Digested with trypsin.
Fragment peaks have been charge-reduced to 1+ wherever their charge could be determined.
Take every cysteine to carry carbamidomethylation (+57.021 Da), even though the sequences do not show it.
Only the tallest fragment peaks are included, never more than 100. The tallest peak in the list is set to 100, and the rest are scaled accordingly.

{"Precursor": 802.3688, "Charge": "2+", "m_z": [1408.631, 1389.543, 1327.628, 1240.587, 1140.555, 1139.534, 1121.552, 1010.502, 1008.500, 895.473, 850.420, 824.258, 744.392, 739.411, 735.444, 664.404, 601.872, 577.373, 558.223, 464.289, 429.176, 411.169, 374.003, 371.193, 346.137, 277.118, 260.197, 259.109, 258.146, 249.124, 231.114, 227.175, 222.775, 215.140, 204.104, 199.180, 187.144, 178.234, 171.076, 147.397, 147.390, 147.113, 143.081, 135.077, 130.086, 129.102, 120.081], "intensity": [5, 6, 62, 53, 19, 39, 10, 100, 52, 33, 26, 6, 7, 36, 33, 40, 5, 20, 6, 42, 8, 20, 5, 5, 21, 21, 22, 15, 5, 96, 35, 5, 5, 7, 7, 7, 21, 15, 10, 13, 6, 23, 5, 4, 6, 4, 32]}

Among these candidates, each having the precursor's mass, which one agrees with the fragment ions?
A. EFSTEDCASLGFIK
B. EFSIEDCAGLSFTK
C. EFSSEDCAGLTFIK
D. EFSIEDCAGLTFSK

Which one? A, EFSTEDCASLGFIK. Totals of matched b and y ions: 12 for A, 4 for B, 5 for C and 4 for D.

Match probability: 99%
Fragment annotation:
- 120.08: Imm-F
- 129.10: y1-H2O
- 130.09: y1-NH3
- 147.11: y1
- 249.12: a2
- 258.15: int SLG
- 259.11: b2-H2O
- 260.20: y2
- 277.12: b2
- 346.14: b3-H2O
- 464.29: y4
- 577.37: y5
- 664.40: y6
- 735.44: y7
- 895.47: y8
- 1010.50: y9
- 1139.53: y10
- 1240.59: y11
- 1327.63: y12